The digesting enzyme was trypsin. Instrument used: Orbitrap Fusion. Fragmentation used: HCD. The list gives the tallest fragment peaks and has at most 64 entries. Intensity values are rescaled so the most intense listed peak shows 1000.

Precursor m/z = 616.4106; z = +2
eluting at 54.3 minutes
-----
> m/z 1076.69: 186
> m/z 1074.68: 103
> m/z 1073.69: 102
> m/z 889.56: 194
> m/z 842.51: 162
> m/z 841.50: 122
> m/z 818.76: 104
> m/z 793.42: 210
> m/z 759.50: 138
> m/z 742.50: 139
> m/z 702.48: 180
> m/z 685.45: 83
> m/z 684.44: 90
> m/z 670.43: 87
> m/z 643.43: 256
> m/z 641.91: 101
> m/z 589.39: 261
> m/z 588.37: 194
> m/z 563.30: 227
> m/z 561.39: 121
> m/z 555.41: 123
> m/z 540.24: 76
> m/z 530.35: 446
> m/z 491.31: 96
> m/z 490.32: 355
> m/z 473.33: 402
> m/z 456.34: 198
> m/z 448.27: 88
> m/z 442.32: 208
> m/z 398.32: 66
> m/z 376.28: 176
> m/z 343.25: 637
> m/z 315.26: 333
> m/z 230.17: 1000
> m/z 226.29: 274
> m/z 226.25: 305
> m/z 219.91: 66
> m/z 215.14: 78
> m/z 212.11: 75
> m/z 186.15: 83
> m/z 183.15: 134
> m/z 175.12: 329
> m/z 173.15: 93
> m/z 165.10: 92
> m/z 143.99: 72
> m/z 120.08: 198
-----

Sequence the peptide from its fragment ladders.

Precursor m/z 616.4106 at 2+ works out to 1230.807 Da neutral mass.

y series from the C-terminal end, starting value H2O + H+ (19.018):
y1 376.28: +357.26 = K(+229.16)
y2 473.33: +97.05 = P
y3 530.35: +57.02 = G
y4 643.43: +113.08 = L/I
y5 742.50: +99.07 = V
y6 889.56: +147.06 = F
Remainder from the last y ion to MH+: 342.25 = L/I with the terminal +229.16

Stepping through the b ions from the N-terminus, beginning from a proton (1.007):
b1 343.25: +342.24 = L/I with the terminal +229.16
b2 490.32: +147.07 = F
b3 589.39: +99.07 = V
b4 702.48: +113.09 = L/I
b5 759.50: +57.02 = G
Delta (MH+ - H2O - last b): 454.30 = possibly K(+229.16) + P

The spectrum matches (+229.16)-IFVLGPK(+229.16), whose calculated mass is 1230.811 Da. The ladders do not distinguish L from I.

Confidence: high, 98%
Peak annotations:
376.28: y1
473.33: y2
530.35: y3
643.43: y4
742.50: y5
889.56: y6
343.25: b1
490.32: b2
589.39: b3
702.48: b4
759.50: b5
315.26: a1
120.08: imm(F)
230.17: cleaved tag